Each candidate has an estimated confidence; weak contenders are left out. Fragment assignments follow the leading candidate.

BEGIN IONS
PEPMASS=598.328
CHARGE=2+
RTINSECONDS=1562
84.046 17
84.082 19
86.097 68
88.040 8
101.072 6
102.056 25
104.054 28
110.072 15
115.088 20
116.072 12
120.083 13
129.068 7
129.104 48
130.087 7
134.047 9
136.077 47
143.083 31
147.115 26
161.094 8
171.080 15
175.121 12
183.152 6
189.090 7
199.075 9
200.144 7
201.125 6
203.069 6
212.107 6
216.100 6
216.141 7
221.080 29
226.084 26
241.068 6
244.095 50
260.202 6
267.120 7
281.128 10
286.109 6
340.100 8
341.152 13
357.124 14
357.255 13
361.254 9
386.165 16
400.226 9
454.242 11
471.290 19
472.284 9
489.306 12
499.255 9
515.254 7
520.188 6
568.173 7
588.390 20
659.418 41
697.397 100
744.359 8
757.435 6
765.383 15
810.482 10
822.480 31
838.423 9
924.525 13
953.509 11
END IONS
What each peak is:
84.05,immonium E-H2O
84.08,immonium K-NH3
86.10,immonium L/I
102.06,immonium E
115.09,a2
129.10,y1-H2O
130.09,y1-NH3
143.08,b2
147.12,y1
260.20,y2
341.15,internal-PEN
357.26,y3
386.17,b4
471.29,y4
499.26,b5
697.40,y6
810.48,y7
924.53,y8
Peptide call: AAENIPENPLK - high, 99%
Mods: none
Share of listed intensity explained: 43%
Bond coverage: 8 of 10
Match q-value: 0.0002
From protein: Signal transducer and activator of transcription 1-alpha/beta (STAT1, P42224)
Organism: Homo sapiens
Observed mass: 1194.641 Da

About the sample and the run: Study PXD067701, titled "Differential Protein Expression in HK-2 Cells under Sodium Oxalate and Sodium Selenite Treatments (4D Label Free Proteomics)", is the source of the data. The sample is from Homo sapiens. Sample details: strain: HK-2; material: cells. The digest was prepared with trypsin. MS2 spectra: HCD, acquired on Q Exactive.